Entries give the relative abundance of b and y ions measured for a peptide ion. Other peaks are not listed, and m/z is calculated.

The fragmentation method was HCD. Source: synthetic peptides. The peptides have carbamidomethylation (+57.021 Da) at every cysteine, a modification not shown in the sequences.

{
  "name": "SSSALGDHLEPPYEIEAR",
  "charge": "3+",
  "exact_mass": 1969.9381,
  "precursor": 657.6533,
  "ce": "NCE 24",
  "mz": [487.751,997.458,898.944,974.494,819.910,763.368,855.428,877.441,175.071,617.325,780.389,439.224,333.140,547.759,246.156,488.283,596.286,1103.537,446.225,375.199,677.344,499.233,942.460,868.416,734.857,262.103,755.332,1216.621,742.339,1094.511,175.119,1354.627,309.166,618.273,863.402,798.881,244.645],
  "intensity": [1000,326,322,213,202,189,134,120,118,77,64,59,44,40,40,37,36,33,30,30,28,26,22,20,16,16,14,12,10,10,8,3,3,3,3,3,3],
  "ion": ["y8++","b10","y16++","y8","y14++","y13++","y15++","y7","b2","y5","y6","y7++","b4","b11++","y2","y4","b12++","y9","b5","y3","y11++","b10++","y17++","b9","y12++","b3","b8","y10","b14++","b11","y1","b13","y5++","b7","b16++","b15++","y4++"]
}

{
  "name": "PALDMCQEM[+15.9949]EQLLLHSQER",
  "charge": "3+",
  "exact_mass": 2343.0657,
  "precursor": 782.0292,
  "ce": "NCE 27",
  "mz": [1088.495,1031.953,974.440,656.311,908.919,169.097,769.395,397.208,882.479,1124.014,282.181,519.252,828.904,175.119],
  "intensity": [1000,791,588,530,494,413,401,360,343,203,188,169,164,113],
  "ion": ["y17++","y16++","y15++","y5","y14++","b2","y6","b4","y7","y18++","b3","y4","y13++","y1"]
}

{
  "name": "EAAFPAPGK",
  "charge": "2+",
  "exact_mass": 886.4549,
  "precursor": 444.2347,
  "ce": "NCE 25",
  "mz": [469.277,301.187,687.382,616.345,272.124,308.676,201.087,235.142,372.224,147.113,204.134,419.193,758.420,344.195,587.282],
  "intensity": [1000,393,155,109,85,84,83,65,62,29,16,15,12,5,4],
  "ion": ["y5","y3","y7","y6","b3","y6++","b2","y5++","y4","y1","y2","b4","y8","y7++","b6"]
}

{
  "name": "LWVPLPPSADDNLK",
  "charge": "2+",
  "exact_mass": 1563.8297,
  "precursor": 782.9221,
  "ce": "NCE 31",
  "mz": [478.738,956.468,300.171,1166.605,859.416,399.239,430.211,1265.674,633.340,762.363,1069.552,489.267,583.806,496.292,374.240,604.294,147.113,675.331,609.376,535.280],
  "intensity": [1000,963,938,593,145,92,65,56,54,45,43,35,33,30,27,25,23,22,21,13],
  "ion": ["y9++","y9","b2","y11","y8","b3","y8++","y12","y12++","y7","y10","y4","y11++","b4","y3","y5","y1","y6","b5","y10++"]
}

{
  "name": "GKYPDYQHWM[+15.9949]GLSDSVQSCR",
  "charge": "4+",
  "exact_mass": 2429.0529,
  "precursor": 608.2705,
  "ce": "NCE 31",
  "mz": [550.240,422.182,349.187,891.383,186.124,175.119,746.838,847.867,690.296,649.309,335.150,851.368,736.341,275.624,661.785,561.267,724.330,325.158,938.400,852.389,211.594,588.267,662.281,446.240],
  "intensity": [1000,441,172,166,161,116,113,103,101,61,43,41,41,36,33,26,26,24,22,22,16,12,11,11],
  "ion": ["y4","y3","b3","b15++","b2","y1","b12++","b14++","b11++","y5","y2","y7","y6","y4++","b10++","b5","b6","y5++","y8","b7","y3++","b9++","y16+++","b4"]
}

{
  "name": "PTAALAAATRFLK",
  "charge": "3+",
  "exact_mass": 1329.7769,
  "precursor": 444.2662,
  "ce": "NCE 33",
  "mz": [877.525,806.488,735.451,341.182,664.414,199.108,617.369,147.113,439.266,566.846,495.808,454.266,531.327,990.609,270.145,403.748,525.303,462.767,1061.647,368.229,563.366,260.197,407.265,596.340,282.187,332.711,1071.595],
  "intensity": [1000,922,646,376,340,329,295,288,287,286,285,250,249,232,207,178,156,141,133,78,70,53,47,39,28,23,10],
  "ion": ["y8","y7","y6","b4","y5","b2","y12++","y1","y8++","y11++","y9++","b5","y10++","y9","b3","y7++","b6","b10++","y10","y6++","y4","y2","y3","b7","y4++","y5++","b11"]
}